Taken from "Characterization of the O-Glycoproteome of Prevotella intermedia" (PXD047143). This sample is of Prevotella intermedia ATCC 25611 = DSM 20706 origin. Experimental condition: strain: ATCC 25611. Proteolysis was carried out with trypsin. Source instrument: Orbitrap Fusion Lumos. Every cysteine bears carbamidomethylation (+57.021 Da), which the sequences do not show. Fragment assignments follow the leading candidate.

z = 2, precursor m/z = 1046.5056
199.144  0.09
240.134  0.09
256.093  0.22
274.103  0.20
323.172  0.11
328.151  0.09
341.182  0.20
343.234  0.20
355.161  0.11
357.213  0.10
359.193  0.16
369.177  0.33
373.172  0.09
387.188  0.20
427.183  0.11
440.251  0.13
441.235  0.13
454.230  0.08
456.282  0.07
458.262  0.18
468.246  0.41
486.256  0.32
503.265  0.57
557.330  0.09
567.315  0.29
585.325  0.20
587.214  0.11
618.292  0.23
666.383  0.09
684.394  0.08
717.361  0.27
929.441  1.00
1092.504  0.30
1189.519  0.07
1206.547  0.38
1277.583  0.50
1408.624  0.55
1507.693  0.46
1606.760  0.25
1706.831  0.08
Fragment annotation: 343.23 is y3, 503.27 is y4, 618.29 is y5, 717.36 is y6, 929.44 is y8, 1092.50 is y9, 1206.55 is y10, 1277.58 is y11, 1408.62 is y12, 1507.69 is y13, 1606.76 is y14, 274.10 is b3, 387.19 is b4, 486.26 is b5, 585.33 is b6, 684.39 is b7, 1189.52 is y10-17, 256.09 is b3-18, 369.18 is b4-18, 468.25 is b5-18, 567.32 is b6-18, 666.38 is b7-18, 359.19 is a4, 458.26 is a5, 557.33 is a6, 199.14 is internal-VV, 357.21 is internal-GSIV, 427.18 is internal-PDVD, 587.21 is internal-PDVDC
Match: EGSIVVVMANYPDVDCPVK
Certainty: 0.99
Not ruled out: none close
PTMs: only the fixed ones
Chemical formula: C91H146N22O30S2
Calculated monoisotopic mass: 2091.0017 Da
Error: -2.4 ppm
Bonds covered: 13 of 18
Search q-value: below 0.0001
Measured neutral mass: 2090.997 Da